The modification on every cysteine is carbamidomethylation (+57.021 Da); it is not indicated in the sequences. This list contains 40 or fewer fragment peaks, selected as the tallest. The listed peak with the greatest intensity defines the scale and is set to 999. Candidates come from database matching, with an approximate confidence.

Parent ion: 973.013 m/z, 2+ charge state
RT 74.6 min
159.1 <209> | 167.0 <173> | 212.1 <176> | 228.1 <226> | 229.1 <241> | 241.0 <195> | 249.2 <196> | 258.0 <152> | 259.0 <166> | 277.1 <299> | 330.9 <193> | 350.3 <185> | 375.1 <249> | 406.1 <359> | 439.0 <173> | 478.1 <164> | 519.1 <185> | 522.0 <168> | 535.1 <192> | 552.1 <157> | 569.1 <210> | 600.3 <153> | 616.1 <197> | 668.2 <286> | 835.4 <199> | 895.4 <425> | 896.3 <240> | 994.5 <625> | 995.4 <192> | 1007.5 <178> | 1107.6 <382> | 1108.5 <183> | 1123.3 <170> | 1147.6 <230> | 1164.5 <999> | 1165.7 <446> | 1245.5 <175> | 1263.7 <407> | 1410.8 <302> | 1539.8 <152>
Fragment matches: y4 (569.1), y5 (668.2), y7 (895.4), y8 (994.5), y9 (1107.6), y10 (1164.5), y11 (1263.7), y12 (1410.8), y13 (1539.8), b2 (277.1), b3 (406.1), b4 (535.1), y10-NH3 (1147.6), b2-H2O (259.0), y7 13C (896.3), y8 13C (995.4), y9 13C (1108.5), y10 13C (1165.7)
Proposed peptide: YLEEFVGLVQVVHQER
Assignment confidence: 0.99
Could also be: none close
Molecular formula: C89H137N23O26; Theoretical neutral mass: 1944.0105 Da; Bond coverage: 10 of 15; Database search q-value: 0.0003; Neutral mass: 1944.011 Da; Residues whose order the peaks leave open: Y1-L2, Q10-V11, H13-R16

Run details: Proteolysis was carried out with trypsin. Fragmentation = HCD. Fragments were measured at unit resolution, so match them within 0.5 m/z.